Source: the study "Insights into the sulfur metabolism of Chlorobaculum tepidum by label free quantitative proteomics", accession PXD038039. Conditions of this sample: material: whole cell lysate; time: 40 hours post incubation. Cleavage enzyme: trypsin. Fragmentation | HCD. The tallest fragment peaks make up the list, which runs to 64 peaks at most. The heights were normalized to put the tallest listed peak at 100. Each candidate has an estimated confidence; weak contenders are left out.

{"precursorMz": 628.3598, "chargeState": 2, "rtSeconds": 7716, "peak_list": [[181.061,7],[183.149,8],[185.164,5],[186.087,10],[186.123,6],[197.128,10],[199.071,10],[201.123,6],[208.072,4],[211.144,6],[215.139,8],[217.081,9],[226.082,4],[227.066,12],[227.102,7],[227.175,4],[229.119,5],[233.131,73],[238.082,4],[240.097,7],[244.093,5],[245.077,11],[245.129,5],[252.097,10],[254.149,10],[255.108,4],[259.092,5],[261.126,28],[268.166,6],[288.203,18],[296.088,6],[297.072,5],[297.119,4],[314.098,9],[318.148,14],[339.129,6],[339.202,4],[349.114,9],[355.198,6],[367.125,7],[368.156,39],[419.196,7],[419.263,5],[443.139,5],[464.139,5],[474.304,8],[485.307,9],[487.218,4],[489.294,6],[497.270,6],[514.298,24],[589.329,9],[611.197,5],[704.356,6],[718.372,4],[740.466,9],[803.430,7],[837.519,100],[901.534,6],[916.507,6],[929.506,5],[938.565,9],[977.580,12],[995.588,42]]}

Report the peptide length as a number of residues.
11 residues in total.

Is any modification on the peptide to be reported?
Yes, report oxidation on M1.

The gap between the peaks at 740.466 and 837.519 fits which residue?
The distance between the peaks is 97.053, which fits the residue mass of proline (P), 97.053.

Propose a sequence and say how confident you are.
  M(ox)IGTPILPEIR | near certain

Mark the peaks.
288.203: y2; 514.298: y4; 740.466: y6; 837.519: y7; 419.263: y7(2+); 938.565: y8; 995.588: y9; 261.126: b2; 318.148: b3; 419.196: b4; 497.270: y4-NH3; 977.580: y9-H2O; 489.294: y9-H2O(2+); 197.128: b2-CH4SO; 254.149: b3-CH4SO; 355.198: b4-CH4SO; 233.131: a2; 183.149: internal PI-CO; 211.144: internal PI; 227.102: internal PE; 227.175: internal IL

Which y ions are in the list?
y2, y4, y6, y7, y8 and y9.

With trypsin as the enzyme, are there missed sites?
No.

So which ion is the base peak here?
What appears at m/z 837.519 is y7, namely the last 7 residues (PILPEIR), charge 1+.